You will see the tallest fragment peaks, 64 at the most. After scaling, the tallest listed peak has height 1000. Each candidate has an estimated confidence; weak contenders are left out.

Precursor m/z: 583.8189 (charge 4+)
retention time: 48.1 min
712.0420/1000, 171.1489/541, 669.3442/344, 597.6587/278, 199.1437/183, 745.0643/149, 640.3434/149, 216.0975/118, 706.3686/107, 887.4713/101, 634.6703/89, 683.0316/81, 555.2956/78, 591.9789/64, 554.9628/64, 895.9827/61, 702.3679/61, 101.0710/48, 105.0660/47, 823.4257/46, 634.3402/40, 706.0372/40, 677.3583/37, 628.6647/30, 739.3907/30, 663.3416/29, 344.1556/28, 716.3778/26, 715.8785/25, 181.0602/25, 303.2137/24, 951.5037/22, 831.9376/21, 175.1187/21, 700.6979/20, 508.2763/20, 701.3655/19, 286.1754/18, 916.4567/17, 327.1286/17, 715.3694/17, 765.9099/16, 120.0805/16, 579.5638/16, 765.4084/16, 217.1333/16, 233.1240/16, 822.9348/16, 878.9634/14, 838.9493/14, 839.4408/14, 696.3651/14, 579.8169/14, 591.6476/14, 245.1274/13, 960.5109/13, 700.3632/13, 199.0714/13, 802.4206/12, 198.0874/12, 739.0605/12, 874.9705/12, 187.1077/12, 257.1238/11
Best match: VVSQQPFVGYRGPRELSERK (probable)
Mods: none | Molecular formula: C103H166N32O30 | Matched intensity: 71% | Bonds covered: 7 of 19 | Organism: Homo sapiens
Assigned peaks: 101.0710 (immonium Q), 120.0805 (immonium F), 171.1489 (a_2), 187.1077 (int VS), 198.0874 (int SQ-H2O), 199.1437 (b_2), 216.0975 (int SQ), 217.1333 (int PF-CO), 245.1274 (int PF), 257.1238 (int QQ), 286.1754 (b_3), 303.2137 (y_2), 344.1556 (int SQQ), 579.5638 (prec-NH3⁴⁺), 579.8169 (prec-NH3⁴⁺ M+1), 597.6587 (y_15³⁺), 634.3402 (b_17³⁺), 634.6703 (b_17³⁺ M+1), 640.3434 (y_16³⁺), 677.3583 (b_18³⁺), 683.0316 (y_17³⁺), 712.0420 (y_18³⁺), 715.8785 (y_12-NH3²⁺), 716.3778 (y_12-NH3²⁺ M+1), 745.0643 (y_19³⁺), 765.4084 (y_13-NH3²⁺), 765.9099 (y_13-NH3²⁺ M+1), 838.9493 (y_14-NH3²⁺), 887.4713 (y_15-NH3²⁺), 895.9827 (y_15²⁺), 951.5037 (y_16-NH3²⁺)

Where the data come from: Sample source (organism): Homo sapiens. The sample: method: Q Exactive, LC-MS/MS. Cleaved with trypsin. Ions fragmented via HCD.